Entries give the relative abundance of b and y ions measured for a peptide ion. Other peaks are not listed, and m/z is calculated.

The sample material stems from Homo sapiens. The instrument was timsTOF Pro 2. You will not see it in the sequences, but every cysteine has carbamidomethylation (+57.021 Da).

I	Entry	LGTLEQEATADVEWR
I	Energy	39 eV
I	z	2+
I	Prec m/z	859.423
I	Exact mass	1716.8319
productMz 589.309, abundance 50.6, id y4 | productMz 775.373, abundance 11.2, id y6 | productMz 842.425, abundance 100.0, id b8 | productMz 876.421, abundance 12.4, id y7 | productMz 1076.501, abundance 24.7, id y9 |
productMz 1204.559, abundance 56.2, id y10 | productMz 1333.602, abundance 55.1, id y11

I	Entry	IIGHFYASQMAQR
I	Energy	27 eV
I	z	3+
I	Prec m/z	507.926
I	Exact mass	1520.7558
productMz 374.215, abundance 25.0, id y3 | productMz 421.256, abundance 70.5, id b4 | productMz 505.255, abundance 100.0, id y4 | productMz 568.324, abundance 23.9, id b5 | productMz 633.314, abundance 65.9, id y5 |
productMz 720.346, abundance 14.8, id y6 | productMz 791.383, abundance 39.8, id y7 | productMz 889.457, abundance 13.6, id b8 | productMz 954.446, abundance 12.5, id y8 | productMz 1017.515, abundance 50.0, id b9 |
productMz 1238.573, abundance 47.7, id y10

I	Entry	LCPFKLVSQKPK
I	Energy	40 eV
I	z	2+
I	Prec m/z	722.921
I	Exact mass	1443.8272
productMz 244.166, abundance 52.6, id y2 | productMz 274.122, abundance 38.2, id b2 | productMz 500.319, abundance 100.0, id y4 | productMz 518.243, abundance 13.2, id b4 | productMz 587.351, abundance 75.0, id y5 |
productMz 686.420, abundance 30.3, id y6 | productMz 799.504, abundance 13.2, id y7 | productMz 858.491, abundance 34.2, id b7 | productMz 927.599, abundance 14.5, id y8 | productMz 1074.667, abundance 13.2, id y9 |
productMz 1171.720, abundance 39.5, id y10

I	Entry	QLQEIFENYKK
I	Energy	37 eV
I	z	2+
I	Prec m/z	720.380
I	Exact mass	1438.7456
productMz 242.150, abundance 100.0, id b2 | productMz 275.208, abundance 59.8, id y2 | productMz 370.208, abundance 39.1, id b3 | productMz 438.271, abundance 30.4, id y3 | productMz 499.251, abundance 85.9, id b4 |
productMz 552.314, abundance 12.0, id y4 | productMz 612.335, abundance 23.9, id b5 | productMz 681.357, abundance 70.7, id y5 | productMz 828.425, abundance 51.1, id y6 | productMz 941.509, abundance 67.4, id y7 |
productMz 1070.552, abundance 73.9, id y8 | productMz 1165.552, abundance 39.1, id b9 | productMz 1198.610, abundance 53.3, id y9

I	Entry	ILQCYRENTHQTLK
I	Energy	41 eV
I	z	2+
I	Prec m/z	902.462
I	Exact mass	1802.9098
productMz 361.245, abundance 87.9, id y3 | productMz 489.303, abundance 69.7, id y4 | productMz 626.362, abundance 30.3, id y5 | productMz 963.472, abundance 33.3, id b7 | productMz 970.495, abundance 69.7, id y8 |
productMz 1077.515, abundance 33.3, id b8 | productMz 1178.562, abundance 100.0, id b9 | productMz 1315.621, abundance 60.6, id b10

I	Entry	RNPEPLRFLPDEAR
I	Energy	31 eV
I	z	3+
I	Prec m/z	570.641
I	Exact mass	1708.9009
productMz 246.156, abundance 44.7, id y2 | productMz 294.143, abundance 12.9, id y5++ | productMz 297.653, abundance 14.1, id b5++ | productMz 375.199, abundance 76.5, id y3 | productMz 432.246, abundance 52.9, id b7++ |
productMz 497.247, abundance 32.9, id b4 | productMz 505.780, abundance 28.2, id b8++ | productMz 587.278, abundance 58.8, id y5 | productMz 607.338, abundance 100.0, id y10++ | productMz 668.362, abundance 50.6, id b11++ |
productMz 700.362, abundance 40.0, id y6 | productMz 707.383, abundance 27.1, id b6 | productMz 732.883, abundance 48.2, id b12++ | productMz 847.431, abundance 60.0, id y7

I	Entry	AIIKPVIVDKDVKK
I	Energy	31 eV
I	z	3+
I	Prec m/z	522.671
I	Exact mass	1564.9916
productMz 275.208, abundance 68.9, id y2 | productMz 298.213, abundance 52.9, id b3 | productMz 366.716, abundance 70.1, id y6++ | productMz 374.276, abundance 24.1, id y3 | productMz 472.792, abundance 100.0, id y8++ |
productMz 489.303, abundance 88.5, id y4 | productMz 522.327, abundance 23.0, id y9++ | productMz 523.360, abundance 17.2, id b5 | productMz 570.853, abundance 35.6, id y10++ | productMz 617.398, abundance 17.2, id y5 |
productMz 622.429, abundance 49.4, id b6 | productMz 634.900, abundance 40.2, id y11++ | productMz 691.443, abundance 72.4, id y12++ | productMz 710.450, abundance 36.8, id b13++ | productMz 732.425, abundance 12.6, id y6 |
productMz 735.513, abundance 40.2, id b7 | productMz 831.493, abundance 12.6, id y7 | productMz 834.581, abundance 39.1, id b8 | productMz 944.578, abundance 25.3, id y8 | productMz 1043.646, abundance 26.4, id y9 |
productMz 1140.699, abundance 60.9, id y10

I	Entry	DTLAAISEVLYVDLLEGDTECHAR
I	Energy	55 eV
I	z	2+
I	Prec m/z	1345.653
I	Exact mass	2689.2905
productMz 401.203, abundance 81.4, id b4 | productMz 472.240, abundance 93.0, id b5 | productMz 773.336, abundance 46.5, id y6 | productMz 801.399, abundance 48.8, id b8 | productMz 1176.615, abundance 100.0, id b11 |
productMz 1415.622, abundance 88.4, id y12 | productMz 1503.794, abundance 58.2, id b14 | productMz 1677.754, abundance 79.1, id y14

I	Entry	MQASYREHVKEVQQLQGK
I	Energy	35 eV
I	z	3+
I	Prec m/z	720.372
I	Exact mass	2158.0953
productMz 260.106, abundance 45.1, id b2 | productMz 331.143, abundance 51.2, id b3 | productMz 332.193, abundance 53.7, id y3 | productMz 502.224, abundance 36.6, id b8++ | productMz 529.304, abundance 47.6, id y9++ |
productMz 551.759, abundance 63.4, id b9++ | productMz 573.336, abundance 14.6, id y5 | productMz 578.838, abundance 28.1, id y10++ | productMz 615.806, abundance 72.0, id b10++ | productMz 647.367, abundance 41.5, id y11++ |
productMz 701.394, abundance 53.7, id y6 | productMz 729.862, abundance 37.8, id b12++ | productMz 737.340, abundance 35.4, id b6 | productMz 800.462, abundance 15.9, id y7 | productMz 857.920, abundance 52.4, id b14++ |
productMz 866.383, abundance 13.4, id b7 | productMz 871.471, abundance 80.5, id y14++ | productMz 914.987, abundance 70.8, id y15++ | productMz 929.505, abundance 45.1, id y8 | productMz 950.505, abundance 65.9, id y16++ |
productMz 978.491, abundance 35.4, id b16++ | productMz 1003.441, abundance 100.0, id b8 | productMz 1007.002, abundance 14.6, id b17++ | productMz 1014.535, abundance 59.8, id y17++ | productMz 1057.600, abundance 59.8, id y9 |
productMz 1102.510, abundance 78.0, id b9 | productMz 1156.668, abundance 32.9, id y10 | productMz 1230.605, abundance 14.6, id b10

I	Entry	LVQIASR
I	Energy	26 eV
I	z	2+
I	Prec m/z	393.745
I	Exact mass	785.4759
productMz 262.151, abundance 35.2, id y2 | productMz 333.188, abundance 33.3, id y3 | productMz 341.218, abundance 31.0, id b3 | productMz 446.272, abundance 60.5, id y4 | productMz 574.331, abundance 100.0, id y5 |
productMz 673.399, abundance 23.8, id y6

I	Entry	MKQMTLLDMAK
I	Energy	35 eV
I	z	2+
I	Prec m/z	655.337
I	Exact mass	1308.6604
productMz 349.190, abundance 69.7, id y3 | productMz 388.201, abundance 98.5, id b3 | productMz 464.217, abundance 84.9, id y4 | productMz 519.242, abundance 72.7, id b4 | productMz 577.301, abundance 54.5, id y5 |
productMz 620.289, abundance 84.9, id b5 | productMz 690.385, abundance 84.9, id y6 | productMz 791.433, abundance 100.0, id y7 | productMz 846.458, abundance 43.9, id b7 | productMz 922.474, abundance 87.9, id y8 |
productMz 961.485, abundance 16.7, id b8 | productMz 1050.532, abundance 84.9, id y9 | productMz 1178.627, abundance 43.9, id y10

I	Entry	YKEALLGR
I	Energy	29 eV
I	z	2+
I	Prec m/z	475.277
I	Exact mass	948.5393
productMz 292.166, abundance 22.9, id b2 | productMz 345.224, abundance 9.5, id y3 | productMz 458.309, abundance 53.3, id y4 | productMz 658.388, abundance 100.0, id y6 | productMz 786.483, abundance 70.5, id y7